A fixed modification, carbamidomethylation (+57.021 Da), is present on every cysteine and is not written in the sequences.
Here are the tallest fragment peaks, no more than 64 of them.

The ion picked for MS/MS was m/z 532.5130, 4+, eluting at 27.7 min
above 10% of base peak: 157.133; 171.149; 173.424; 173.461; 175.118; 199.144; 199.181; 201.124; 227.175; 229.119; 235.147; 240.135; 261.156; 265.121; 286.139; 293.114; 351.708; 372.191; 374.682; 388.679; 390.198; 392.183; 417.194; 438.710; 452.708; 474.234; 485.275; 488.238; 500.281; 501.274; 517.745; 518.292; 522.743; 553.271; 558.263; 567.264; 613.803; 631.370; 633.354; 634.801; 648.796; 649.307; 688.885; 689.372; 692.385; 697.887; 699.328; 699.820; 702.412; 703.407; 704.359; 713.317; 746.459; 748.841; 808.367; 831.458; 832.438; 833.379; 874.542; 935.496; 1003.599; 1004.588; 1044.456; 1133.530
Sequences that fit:
1. IIGVEPEGAASAYEAIKENK + a calcium ion in place of two protons (+37.947 Da) (site open), highly likely
Protein's organism: Fusobacterium nucleatum
Neutral mass: 2126.023 Da
Ion assignments: y2 at 261.156, y3 at 390.198, y4 at 518.292, y5 at 631.370, y6 at 702.412, y6^2+ at 351.708, y7 at 831.458, y15^2+ at 808.367, b2 at 227.175, b8 at 833.379, b12 at 1133.530, y3-18 at 372.191, y4-18 at 500.281, y4-17 at 501.274, b11-18 at 1044.456, a2 at 199.181, GVE internal at 286.139, IKEN internal at 485.275

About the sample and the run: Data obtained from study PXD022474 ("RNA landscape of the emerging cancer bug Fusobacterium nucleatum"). organism=Fusobacterium nucleatum subsp. nucleatum ATCC 23726. Recorded for this sample: strain: ATCC 23726. Digestion enzyme: trypsin. The instrument in this experiment was Orbitrap Fusion; ions were fragmented by HCD.